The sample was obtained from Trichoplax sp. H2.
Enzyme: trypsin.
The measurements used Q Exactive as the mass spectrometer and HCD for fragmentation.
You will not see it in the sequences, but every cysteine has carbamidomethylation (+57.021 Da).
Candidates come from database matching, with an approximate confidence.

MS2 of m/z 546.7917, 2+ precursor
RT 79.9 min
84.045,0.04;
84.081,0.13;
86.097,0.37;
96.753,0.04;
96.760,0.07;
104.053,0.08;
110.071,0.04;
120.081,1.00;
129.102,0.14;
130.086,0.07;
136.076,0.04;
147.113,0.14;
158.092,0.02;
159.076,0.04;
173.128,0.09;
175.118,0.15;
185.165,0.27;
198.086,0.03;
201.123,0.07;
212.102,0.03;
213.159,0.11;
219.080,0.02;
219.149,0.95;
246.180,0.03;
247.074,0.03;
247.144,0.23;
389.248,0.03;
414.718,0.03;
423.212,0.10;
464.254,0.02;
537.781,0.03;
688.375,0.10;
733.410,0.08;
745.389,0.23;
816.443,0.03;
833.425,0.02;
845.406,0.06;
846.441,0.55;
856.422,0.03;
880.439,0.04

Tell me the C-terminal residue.
R, arginine.

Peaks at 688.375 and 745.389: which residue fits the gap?
A gap of 57.014 fits glycine (G), residue mass 57.021.

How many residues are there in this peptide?
Its length is 10 residues.

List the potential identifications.
FVTGGNQTLR
Confidence: 0.95
Not ruled out: n/a

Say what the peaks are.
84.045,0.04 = Q-NH3 immonium;
84.081,0.13 = ?;
86.097,0.37 = L/I immonium;
96.753,0.04 = ?;
96.760,0.07 = ?;
104.053,0.08 = ?;
110.071,0.04 = ?;
120.081,1.00 = F immonium;
129.102,0.14 = ?;
130.086,0.07 = ?;
136.076,0.04 = ?;
147.113,0.14 = ?;
158.092,0.02 = y(1)-NH3;
159.076,0.04 = internal TG;
173.128,0.09 = internal VT-CO;
175.118,0.15 = y(1);
185.165,0.27 = ?;
198.086,0.03 = ?;
201.123,0.07 = internal VT;
212.102,0.03 = ?;
213.159,0.11 = ?;
219.080,0.02 = ?;
219.149,0.95 = a(2);
246.180,0.03 = ?;
247.074,0.03 = ?;
247.144,0.23 = b(2);
389.248,0.03 = y(3);
414.718,0.03 = y(8)-H2O++;
423.212,0.10 = ?;
464.254,0.02 = y(9)-H2O++;
537.781,0.03 = p-H2O++;
688.375,0.10 = y(6);
733.410,0.08 = ?;
745.389,0.23 = y(7);
816.443,0.03 = ?;
833.425,0.02 = ?;
845.406,0.06 = ?;
846.441,0.55 = y(8);
856.422,0.03 = ?;
880.439,0.04 = ?

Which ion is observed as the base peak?
m/z: 120.081 | Ion: F immonium | Description: the immonium ion of phenylalanine